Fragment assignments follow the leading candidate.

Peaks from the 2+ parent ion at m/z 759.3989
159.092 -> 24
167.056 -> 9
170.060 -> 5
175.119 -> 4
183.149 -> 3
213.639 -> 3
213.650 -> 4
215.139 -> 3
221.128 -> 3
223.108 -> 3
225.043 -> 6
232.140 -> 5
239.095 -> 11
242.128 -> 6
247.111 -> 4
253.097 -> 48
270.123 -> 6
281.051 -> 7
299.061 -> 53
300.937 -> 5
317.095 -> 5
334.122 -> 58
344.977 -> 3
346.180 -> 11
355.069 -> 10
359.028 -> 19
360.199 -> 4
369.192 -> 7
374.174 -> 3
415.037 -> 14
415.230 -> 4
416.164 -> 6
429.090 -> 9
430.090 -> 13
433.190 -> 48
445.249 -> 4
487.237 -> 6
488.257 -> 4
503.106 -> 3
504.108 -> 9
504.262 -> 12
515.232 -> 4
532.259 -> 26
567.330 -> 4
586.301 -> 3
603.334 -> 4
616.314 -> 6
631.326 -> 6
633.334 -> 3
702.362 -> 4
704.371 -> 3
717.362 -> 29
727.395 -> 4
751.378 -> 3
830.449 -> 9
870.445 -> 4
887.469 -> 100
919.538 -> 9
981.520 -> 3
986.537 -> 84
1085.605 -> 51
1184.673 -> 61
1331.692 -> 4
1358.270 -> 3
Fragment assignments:
175.119 → y1+ +R
232.140 → y2+ +G
360.199 → y3+ +Q
488.257 → y4+ +Q
616.314 → y5+ +Q
717.362 → y6+ +T
830.449 → y7+ +I
887.469 → y8+ +G
986.537 → y9+ +V
1085.605 → y10+ +V
1184.673 → y11+ +V
334.122 → b2+ +WM(ox)
433.190 → b3+ +V
532.259 → b4+ +V
631.326 → b5+ +V
870.445 → y8-NH3+
270.123 → b2-CH4SO+
369.192 → b3-CH4SO+
567.330 → b5-CH4SO+
504.262 → a4+
603.334 → a5+
727.395 → precursor-CH4SO++
215.139 → internal IT
247.111 → internal M(ox)V
346.180 → internal M(ox)VV
445.249 → internal M(ox)VVV
159.092 → imm. W
Possible sequences: {"WM(ox)VVVGITQQQGR": "confident"}
PTMs: oxidation on M2
Precursor error: +0.8 ppm
Intensity explained: 65%
Bond coverage: 11 of 12
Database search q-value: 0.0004
Observed mass: 1516.783 Da

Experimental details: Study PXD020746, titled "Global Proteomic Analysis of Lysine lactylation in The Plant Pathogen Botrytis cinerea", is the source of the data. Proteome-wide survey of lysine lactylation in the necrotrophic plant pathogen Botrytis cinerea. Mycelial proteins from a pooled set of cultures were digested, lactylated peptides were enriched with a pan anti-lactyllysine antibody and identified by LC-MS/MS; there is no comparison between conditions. The sample: organism: Botrytis cinerea; strain: B05.10; material: mycelium; genotype: wild type; medium: YEPD; extract: anti-lactyllysine enriched tryptic peptides. Protein digestion was performed with trypsin. Instrument and fragmentation method: Q Exactive HF, HCD.